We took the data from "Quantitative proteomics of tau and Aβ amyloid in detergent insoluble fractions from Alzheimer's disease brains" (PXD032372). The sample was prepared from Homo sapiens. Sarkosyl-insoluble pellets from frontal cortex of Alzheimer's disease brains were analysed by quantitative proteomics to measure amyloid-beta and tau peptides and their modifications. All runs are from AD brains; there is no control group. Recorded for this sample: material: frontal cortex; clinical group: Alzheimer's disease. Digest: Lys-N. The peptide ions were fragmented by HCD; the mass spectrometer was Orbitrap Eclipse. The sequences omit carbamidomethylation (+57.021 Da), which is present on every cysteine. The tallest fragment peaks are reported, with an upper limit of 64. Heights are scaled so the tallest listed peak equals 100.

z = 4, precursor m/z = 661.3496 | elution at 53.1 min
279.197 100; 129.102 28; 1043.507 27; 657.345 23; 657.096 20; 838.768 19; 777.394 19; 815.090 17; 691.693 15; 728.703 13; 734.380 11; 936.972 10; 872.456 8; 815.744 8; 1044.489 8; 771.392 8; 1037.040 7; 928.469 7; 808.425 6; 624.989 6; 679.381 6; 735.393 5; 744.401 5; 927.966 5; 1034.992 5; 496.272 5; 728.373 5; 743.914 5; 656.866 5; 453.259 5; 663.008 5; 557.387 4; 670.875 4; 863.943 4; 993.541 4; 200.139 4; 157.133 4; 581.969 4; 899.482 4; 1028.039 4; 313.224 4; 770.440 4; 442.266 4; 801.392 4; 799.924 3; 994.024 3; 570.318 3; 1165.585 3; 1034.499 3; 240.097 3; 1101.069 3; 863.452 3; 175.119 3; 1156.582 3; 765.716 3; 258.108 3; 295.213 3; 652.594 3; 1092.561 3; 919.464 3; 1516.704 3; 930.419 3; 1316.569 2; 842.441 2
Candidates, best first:
1. KAIEQSIEQEEGLNRSSADLRIR - confident
PTMs: none
Intensity explained: 79%
Backbone bonds with an ion: 14 of 22
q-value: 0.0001
Protein match: Syntaxin-1B (STX1B, P61266)
Protein positions: 93-115
Taxon: Homo sapiens
Peak assignments: 175.12 y1 +R, 557.39 y4 +LRI, 279.20 y4^2+, 679.38 y12^2+, 453.26 y12^3+, 743.91 y13^2+ +E, 496.27 y13^3+, 808.43 y14^2+ +E, 872.46 y15^2+ +Q, 581.97 y15^3+, 936.97 y16^2+ +E, 624.99 y16^3+, 1037.04 y18^2+ +SI, 691.69 y18^3+, 1101.07 y19^2+ +Q, 734.38 y19^3+, 1165.59 y20^2+ +E, 777.39 y20^3+, 815.09 y21^3+ +I, 838.77 y22^3+ +A, 200.14 b2 +KA, 313.22 b3 +I, 442.27 b4 +E, 570.32 b5 +Q, 770.44 b7 +SI, 899.48 b8 +E, 1156.58 b10 +QE, 728.37 b13^2+ +EGL, 863.45 b15^2+ +NR, 1043.51 b19^2+, 670.88 y12-NH3^2+, 735.39 y13-NH3^2+, 799.92 y14-NH3^2+, 863.94 y15-NH3^2+, 927.97 y16-H2O^2+, 928.47 y16-NH3^2+, 1028.04 y18-H2O^2+, 1092.56 y19-NH3^2+, 295.21 b3-H2O, 1034.50 b19-H2O^2+, 1034.99 b19-NH3^2+, 657.10 prec-NH3^4+, 240.10 internal EQ-H2O, 258.11 internal EQ, 657.35 prec-NH3^4+ iso1